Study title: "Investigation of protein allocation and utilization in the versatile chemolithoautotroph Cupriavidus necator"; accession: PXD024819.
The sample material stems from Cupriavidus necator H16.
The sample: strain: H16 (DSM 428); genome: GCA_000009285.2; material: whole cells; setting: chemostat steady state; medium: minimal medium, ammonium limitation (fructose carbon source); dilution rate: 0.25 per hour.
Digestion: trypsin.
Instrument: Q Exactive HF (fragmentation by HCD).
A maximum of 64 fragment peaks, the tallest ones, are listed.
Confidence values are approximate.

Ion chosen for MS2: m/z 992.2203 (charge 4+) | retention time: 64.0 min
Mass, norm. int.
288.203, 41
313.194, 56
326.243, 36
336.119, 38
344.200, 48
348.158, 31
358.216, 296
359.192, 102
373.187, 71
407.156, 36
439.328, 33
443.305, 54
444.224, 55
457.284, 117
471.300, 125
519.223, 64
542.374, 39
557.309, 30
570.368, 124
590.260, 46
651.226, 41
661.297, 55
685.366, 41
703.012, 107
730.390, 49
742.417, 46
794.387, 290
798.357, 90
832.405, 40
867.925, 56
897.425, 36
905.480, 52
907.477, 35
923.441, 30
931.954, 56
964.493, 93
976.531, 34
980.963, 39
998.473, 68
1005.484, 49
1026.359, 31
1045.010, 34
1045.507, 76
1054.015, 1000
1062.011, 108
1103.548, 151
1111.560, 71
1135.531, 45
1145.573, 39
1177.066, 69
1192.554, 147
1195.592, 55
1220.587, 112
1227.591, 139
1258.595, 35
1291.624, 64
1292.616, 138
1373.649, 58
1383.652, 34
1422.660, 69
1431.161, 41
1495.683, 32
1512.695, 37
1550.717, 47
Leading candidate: ILMLVGDYAEDYETM(ox)VPFQALQMVGHTVHAAC(cam)PDK 99%
Formula: C175H269N43O54S4 | Calculated mass: 3964.8508 Da | Precursor mass error: +0.3 ppm | Intensity explained: 78% | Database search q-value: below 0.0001 | Protein match: DJ-1/PfpI family protein (thiJ, Q0KEM7) | Order not fixed by the main ion series: I1-M3, G6-D7, P33-K35
Peak annotations: internal-GDY at 336.12, internal-MLV at 344.20, internal-TM(ox)V at 348.16, b3+ at 358.22, y3+ at 359.19, internal-PFQ at 373.19, internal-GDYA at 407.16, a4+ at 443.31, internal-PFQA at 444.22, internal-LMLV at 457.28, b4+ at 471.30, y4+ at 519.22, a5+ at 542.37, internal-PFQAL at 557.31, b5+ at 570.37, y5+ at 590.26, y6+ at 661.30, internal-PFQALQ at 685.37, y19+++ at 703.01, b7+ at 742.42, y7+ at 798.36, y15++ at 832.41, y16++ at 867.93, y8+ at 897.43, b8+ at 905.48, y17-NH3++ at 923.44, y17++ at 931.95, y9+ at 998.47, y18++ at 1005.48, y19-H2O++ at 1045.01, y19-NH3++ at 1045.51, y19++ at 1054.02, y20++ at 1103.55, y10+ at 1135.53, y21++ at 1177.07, y11+ at 1192.55, y22-CH4SO++ at 1195.59, b11+ at 1220.59, y22++ at 1227.59, y12+ at 1291.62, y24++ at 1373.65, b12+ at 1383.65, y13+ at 1422.66, y25++ at 1431.16, y26++ at 1495.68, b13+ at 1512.70, y14+ at 1550.72